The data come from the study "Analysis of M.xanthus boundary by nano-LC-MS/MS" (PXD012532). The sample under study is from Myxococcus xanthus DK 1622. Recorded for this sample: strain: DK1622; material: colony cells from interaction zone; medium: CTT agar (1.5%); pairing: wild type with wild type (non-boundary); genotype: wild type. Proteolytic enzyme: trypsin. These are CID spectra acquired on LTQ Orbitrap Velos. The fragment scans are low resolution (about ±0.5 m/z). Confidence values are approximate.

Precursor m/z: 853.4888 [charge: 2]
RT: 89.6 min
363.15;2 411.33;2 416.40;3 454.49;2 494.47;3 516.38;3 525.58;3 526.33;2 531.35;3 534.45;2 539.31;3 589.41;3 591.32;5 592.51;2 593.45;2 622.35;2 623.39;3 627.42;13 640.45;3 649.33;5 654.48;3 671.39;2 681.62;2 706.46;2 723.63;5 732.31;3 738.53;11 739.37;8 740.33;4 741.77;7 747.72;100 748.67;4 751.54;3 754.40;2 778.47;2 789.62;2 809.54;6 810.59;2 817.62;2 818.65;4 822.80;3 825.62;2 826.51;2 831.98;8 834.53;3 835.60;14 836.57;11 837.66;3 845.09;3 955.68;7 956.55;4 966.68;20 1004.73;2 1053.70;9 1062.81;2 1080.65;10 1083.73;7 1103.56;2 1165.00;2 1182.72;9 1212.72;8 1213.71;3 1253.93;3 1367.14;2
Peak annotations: 416.40 is y4 | 531.35 is y5 | 955.68 is y9 | 1083.73 is y10 | 1212.72 is y11 | 747.72 is y14^2 | 494.47 is b5 | 623.39 is b6 | 751.54 is b7 | 1062.81 is b10 | 627.42 is y6-NH3 | 738.53 is y14-H2O^2 | 834.53 is b8-H2O | 835.60 is b8-NH3 | 723.63 is a7 | 956.55 is y9 isotope | 1213.71 is y11 isotope
Candidate sequences:
  LVPALEQTPLLDAVAR - 90%
Theoretical neutral mass: 1704.9774 Da | Cleavages seen: 7 of 15 | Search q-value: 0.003 | Source protein: Aminopeptidase N (MXAN_0644, Q1DEL1) | Location: 780-795 | Taxon: Myxococcus xanthus | Neutral mass: 1704.963 Da